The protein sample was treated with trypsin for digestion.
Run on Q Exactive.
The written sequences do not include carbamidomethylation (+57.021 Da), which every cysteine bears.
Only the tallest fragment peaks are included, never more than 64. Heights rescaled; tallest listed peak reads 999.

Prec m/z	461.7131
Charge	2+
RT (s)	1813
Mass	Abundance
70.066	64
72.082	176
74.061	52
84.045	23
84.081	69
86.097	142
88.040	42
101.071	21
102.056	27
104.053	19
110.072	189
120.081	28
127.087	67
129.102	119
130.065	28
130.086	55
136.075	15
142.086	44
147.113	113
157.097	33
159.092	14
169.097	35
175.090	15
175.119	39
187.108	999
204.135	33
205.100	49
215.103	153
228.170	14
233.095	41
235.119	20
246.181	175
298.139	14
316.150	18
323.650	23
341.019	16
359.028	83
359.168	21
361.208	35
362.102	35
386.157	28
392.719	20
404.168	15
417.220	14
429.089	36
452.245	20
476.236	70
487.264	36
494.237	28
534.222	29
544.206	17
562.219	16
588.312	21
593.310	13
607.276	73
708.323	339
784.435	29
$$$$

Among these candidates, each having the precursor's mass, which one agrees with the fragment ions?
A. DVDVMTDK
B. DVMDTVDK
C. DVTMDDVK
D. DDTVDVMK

DVTMDDVK, candidate C.

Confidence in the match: 0.99
Interpreted peaks:
147.11 y1
246.18 y2
361.21 y3
476.24 y4
607.28 y5
708.32 y6
215.10 b2
316.15 b3
562.22 b5
129.10 y1-H2O
130.09 y1-NH3
228.17 y2-H2O
298.14 b3-H2O
544.21 b5-H2O
88.04 a1
187.11 a2
534.22 a5
205.10 internal TM-CO
233.10 internal TM
362.10 internal MDD
72.08 immonium V
74.06 immonium T
84.08 immonium K-NH3
104.05 immonium M